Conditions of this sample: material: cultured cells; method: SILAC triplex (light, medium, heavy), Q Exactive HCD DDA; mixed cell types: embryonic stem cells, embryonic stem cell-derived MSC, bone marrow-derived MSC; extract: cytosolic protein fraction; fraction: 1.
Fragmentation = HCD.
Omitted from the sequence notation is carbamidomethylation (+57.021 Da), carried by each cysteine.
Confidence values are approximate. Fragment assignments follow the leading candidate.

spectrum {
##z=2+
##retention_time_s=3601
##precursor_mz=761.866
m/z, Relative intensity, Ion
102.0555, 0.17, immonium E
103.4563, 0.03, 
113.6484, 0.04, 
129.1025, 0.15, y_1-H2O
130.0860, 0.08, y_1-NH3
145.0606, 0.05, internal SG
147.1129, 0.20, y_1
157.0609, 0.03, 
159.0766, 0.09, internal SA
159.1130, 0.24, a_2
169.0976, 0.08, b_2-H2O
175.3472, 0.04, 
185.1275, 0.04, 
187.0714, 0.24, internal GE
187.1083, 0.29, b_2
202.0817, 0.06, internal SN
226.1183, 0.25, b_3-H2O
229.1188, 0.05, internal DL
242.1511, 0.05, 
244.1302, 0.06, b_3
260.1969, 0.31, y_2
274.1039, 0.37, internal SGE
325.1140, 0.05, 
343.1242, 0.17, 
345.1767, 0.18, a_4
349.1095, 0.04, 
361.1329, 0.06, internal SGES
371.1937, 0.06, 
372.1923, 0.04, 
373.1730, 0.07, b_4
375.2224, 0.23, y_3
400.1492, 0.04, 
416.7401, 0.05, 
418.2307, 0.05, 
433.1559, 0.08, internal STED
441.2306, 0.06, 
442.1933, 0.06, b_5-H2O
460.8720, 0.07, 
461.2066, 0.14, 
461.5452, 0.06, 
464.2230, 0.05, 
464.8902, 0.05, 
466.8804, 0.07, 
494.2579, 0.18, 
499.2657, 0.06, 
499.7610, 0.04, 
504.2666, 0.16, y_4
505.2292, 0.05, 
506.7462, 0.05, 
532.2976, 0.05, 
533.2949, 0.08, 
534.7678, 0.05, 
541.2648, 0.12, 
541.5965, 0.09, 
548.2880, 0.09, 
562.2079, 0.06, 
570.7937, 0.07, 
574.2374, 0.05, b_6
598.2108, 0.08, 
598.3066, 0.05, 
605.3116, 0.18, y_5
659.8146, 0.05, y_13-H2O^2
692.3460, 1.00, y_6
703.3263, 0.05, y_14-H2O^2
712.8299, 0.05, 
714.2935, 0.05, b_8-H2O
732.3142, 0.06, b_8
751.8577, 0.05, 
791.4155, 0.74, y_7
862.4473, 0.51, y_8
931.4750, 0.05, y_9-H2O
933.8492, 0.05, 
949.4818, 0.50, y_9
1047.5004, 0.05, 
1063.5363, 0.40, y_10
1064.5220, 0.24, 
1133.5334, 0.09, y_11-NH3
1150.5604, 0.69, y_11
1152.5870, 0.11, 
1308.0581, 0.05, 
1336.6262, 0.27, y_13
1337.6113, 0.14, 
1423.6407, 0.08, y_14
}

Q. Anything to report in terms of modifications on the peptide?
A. No, none to report.

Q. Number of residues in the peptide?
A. Peptide length = 15 residues.

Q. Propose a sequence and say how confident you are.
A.
- VSGESNSAVSTEDLK	high, 99%

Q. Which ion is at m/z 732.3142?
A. The m/z 732.3142 peak is b_8, meaning the first 8 residues (VSGESNSA), charge 1+.